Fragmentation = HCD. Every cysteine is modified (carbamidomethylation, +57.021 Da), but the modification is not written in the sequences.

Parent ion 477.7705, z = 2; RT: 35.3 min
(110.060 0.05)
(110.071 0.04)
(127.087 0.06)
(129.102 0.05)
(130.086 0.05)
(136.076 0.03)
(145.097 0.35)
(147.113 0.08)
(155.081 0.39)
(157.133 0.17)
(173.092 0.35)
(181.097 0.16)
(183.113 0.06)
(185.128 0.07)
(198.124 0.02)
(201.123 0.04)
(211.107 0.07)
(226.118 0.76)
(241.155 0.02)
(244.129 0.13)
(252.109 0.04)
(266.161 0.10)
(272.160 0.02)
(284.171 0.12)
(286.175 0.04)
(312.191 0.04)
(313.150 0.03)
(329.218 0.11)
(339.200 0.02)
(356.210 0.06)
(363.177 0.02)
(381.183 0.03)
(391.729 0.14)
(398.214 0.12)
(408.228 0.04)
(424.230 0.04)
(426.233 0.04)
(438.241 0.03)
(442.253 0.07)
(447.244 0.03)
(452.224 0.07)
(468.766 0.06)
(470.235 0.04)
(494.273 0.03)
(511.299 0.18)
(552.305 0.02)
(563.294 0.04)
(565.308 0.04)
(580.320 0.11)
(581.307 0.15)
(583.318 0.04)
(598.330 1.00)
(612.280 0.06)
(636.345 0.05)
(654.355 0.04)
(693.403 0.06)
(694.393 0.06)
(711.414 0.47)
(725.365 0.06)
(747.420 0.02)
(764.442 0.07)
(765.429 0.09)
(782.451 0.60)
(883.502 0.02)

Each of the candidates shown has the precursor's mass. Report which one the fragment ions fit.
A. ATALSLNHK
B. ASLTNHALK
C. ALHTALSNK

A; ATALSLNHK. b and y ions matched in the spectrum: 13 for A, 4 for B and 6 for C.

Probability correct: 0.99
Fragment annotation: 147.11 y1, 284.17 y2, 398.21 y3, 511.30 y4, 598.33 y5, 711.41 y6, 356.21 y6 2+, 782.45 y7, 391.73 y7 2+, 883.50 y8, 442.25 y8 2+, 173.09 b2, 244.13 b3, 129.10 y1-H2O, 130.09 y1-NH3, 266.16 y2-H2O, 494.27 y4-NH3, 580.32 y5-H2O, 581.31 y5-NH3, 693.40 y6-H2O, 694.39 y6-NH3, 764.44 y7-H2O, 765.43 y7-NH3, 155.08 b2-H2O, 226.12 b3-H2O, 339.20 b4-H2O, 426.23 b5-H2O, 145.10 a2, 468.77 p-H2O 2+, 157.13 int(AL-CO), 183.11 int(LS-H2O), 185.13 int(AL), 201.12 int(LS), 252.11 int(NH), 272.16 int(ALS), 286.18 int(TAL), 452.22 int(SLNH), 110.07 imm. H